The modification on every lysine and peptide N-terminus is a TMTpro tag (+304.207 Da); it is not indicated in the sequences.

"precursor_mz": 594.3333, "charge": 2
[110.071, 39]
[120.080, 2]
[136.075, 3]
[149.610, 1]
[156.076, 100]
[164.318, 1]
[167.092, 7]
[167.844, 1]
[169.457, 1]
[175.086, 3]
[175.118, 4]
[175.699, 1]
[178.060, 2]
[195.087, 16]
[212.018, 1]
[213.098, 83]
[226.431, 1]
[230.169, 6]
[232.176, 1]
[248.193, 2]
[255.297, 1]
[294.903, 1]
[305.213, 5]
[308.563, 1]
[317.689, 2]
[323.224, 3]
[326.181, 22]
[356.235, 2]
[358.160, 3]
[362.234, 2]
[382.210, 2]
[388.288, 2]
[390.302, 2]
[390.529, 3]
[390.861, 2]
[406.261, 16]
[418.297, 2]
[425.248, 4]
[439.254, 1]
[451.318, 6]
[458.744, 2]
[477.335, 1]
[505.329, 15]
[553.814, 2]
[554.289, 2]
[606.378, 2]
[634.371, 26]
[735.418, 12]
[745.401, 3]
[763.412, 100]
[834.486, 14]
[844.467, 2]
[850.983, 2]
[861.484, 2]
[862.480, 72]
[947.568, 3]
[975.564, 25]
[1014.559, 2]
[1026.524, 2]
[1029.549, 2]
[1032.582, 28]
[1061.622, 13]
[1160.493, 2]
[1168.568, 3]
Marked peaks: imm(H) 110.071, y1 156.076, y2-H2O 195.087, y2 213.098, tag ion 305.213, y3 326.181, internal VEE 358.160, b1 406.261, y4 425.248, a2 477.335, b2 505.329, y5 554.289, a3 606.378, b3 634.371, a4 735.418, b4-H2O 745.401, b4 763.412, a5 834.486, b5-H2O 844.467, b5 862.480, a6 947.568, b6 975.564, b7 1032.582
Top hit: TVEEVLGH
ID confidence: secure
Lower-ranked matches: none
Mods: only the fixed ones | Calculated monoisotopic mass: 1186.6518 Da | Share of listed intensity explained: 85% | Species: Mus musculus | Precursor neutral mass: 1186.652 Da | Peptide ends: one end was not made by the enzyme | Residues the ladder does not order: none

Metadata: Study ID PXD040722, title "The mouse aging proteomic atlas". Species: Mus musculus. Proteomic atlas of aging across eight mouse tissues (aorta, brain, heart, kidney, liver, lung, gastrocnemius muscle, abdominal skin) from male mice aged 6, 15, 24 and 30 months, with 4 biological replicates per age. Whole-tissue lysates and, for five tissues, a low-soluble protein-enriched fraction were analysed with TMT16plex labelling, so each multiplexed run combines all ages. The sample: strain: C57BL/6J; genotype: wild type; mixed in run: ages 6, 15, 24 and 30 months. Peptides were produced with trypsin as the protease. The instrument in this experiment was Orbitrap Fusion Lumos.